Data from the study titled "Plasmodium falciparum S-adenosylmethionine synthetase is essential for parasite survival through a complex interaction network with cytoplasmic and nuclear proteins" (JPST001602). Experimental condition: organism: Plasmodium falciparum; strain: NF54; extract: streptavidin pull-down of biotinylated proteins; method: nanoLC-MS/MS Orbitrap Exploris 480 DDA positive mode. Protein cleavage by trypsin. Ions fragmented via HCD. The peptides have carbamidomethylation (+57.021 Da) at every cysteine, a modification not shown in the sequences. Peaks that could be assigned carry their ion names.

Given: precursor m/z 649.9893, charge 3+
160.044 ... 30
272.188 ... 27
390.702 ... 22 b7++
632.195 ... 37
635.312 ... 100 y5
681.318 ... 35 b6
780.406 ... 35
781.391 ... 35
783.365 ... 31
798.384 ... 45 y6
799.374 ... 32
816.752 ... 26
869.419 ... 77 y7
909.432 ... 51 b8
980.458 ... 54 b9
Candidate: HSLIDDVEAVAYPSFER (probable, 90%)
Modified residues: none
Molecular formula: C87H130N22O29
Theoretical neutral mass: 1946.9374 Da
Share of listed intensity explained: 60%
Bond coverage: 7 of 16
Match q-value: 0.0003
Order not shown by the fragments: H1-D6, P13-R17